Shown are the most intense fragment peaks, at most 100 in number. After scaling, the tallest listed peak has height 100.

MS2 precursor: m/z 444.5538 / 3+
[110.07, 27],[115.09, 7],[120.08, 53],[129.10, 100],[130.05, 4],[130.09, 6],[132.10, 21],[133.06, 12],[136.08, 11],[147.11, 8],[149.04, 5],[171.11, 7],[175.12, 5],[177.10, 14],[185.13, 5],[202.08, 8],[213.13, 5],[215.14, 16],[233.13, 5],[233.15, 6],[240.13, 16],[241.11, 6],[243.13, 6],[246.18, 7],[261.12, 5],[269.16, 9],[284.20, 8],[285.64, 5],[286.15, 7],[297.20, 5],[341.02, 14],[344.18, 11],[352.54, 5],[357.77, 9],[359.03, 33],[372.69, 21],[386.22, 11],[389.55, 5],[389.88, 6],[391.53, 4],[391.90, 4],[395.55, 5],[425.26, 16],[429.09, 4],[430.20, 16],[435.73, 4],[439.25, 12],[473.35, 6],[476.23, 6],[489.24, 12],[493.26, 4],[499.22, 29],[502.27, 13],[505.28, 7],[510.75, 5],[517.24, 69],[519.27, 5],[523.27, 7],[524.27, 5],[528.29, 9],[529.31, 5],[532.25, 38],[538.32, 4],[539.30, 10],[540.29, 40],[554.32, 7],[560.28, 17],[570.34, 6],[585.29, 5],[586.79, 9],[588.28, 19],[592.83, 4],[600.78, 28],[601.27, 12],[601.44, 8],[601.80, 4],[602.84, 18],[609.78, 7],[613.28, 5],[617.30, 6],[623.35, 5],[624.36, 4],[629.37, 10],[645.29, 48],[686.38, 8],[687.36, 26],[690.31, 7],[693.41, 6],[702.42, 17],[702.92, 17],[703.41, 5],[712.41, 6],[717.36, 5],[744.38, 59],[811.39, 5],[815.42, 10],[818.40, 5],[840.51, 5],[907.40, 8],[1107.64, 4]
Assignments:
y1 132.10
y2 269.16
y3 425.26
y3 2+ 213.13
y4 540.29
y5 687.36
y5 2+ 344.18
y6 744.38
y6 2+ 372.69
y7 815.42
y11 2+ 601.80
b1 130.05
b2 286.15
b4 430.20
b5 517.24
b6 588.28
b7 645.29
b9 907.40
b10 2+ 532.25
b11 2+ 600.78
b5-H2O 499.22
b6-H2O 2+ 285.64
a5 489.24
a6 560.28
a7 617.30
int(GFDR) 476.23
immonium H 110.07
immonium F 120.08
Interpretation: [+42.0106]-SRGSSAGFDRHI (confidence 0.99)
Mods: acetylation on the N-terminus
Elemental formula: C55H86N20O19
Theoretical neutral mass: 1330.6378 Da
Precursor error: +1.3 ppm
Cleavages seen: 10 of 11
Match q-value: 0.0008
Protein: Proteasome subunit alpha type-6 (PSMA6, P60900)
Position in protein: 2-13
Protein's organism: Homo sapiens

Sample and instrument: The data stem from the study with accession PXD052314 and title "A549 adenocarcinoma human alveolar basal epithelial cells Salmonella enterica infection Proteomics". Species in the dataset: Escherichia coli and Homo sapiens. Prep note: protease digestion skipped. Instrument used: Orbitrap Exploris 480. Fragmentation used: HCD.